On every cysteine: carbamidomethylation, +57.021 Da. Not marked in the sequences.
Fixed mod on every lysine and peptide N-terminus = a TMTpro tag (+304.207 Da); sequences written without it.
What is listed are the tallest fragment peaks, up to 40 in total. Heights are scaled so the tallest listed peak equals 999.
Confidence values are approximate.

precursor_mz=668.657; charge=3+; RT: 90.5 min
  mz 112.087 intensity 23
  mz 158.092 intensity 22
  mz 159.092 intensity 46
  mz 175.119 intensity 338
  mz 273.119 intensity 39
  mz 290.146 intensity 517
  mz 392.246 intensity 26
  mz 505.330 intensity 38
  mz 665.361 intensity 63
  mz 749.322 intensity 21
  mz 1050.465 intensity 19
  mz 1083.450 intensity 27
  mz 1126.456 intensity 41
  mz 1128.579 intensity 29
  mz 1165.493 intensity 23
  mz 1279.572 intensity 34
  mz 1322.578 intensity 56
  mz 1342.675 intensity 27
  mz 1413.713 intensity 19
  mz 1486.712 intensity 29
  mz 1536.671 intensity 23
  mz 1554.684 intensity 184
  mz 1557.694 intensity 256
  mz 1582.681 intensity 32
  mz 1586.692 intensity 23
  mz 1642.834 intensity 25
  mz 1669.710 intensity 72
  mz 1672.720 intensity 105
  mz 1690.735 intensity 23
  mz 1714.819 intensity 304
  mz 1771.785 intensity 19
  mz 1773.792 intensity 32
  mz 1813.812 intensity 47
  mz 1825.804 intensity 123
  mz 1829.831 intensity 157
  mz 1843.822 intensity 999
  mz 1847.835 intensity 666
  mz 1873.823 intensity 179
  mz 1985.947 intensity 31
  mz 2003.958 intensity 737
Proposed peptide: unidentified

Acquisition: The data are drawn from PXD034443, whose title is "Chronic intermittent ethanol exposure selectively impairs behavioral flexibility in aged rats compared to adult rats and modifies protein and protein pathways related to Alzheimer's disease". The material is from Rattus norvegicus. Experimental condition: material: hippocampus; time: aged (70 weeks old at start); tmt mix: ethanol gavage and water gavage rats; fraction: 8. Cleaved with trypsin. The instrument in this experiment was Q Exactive HF.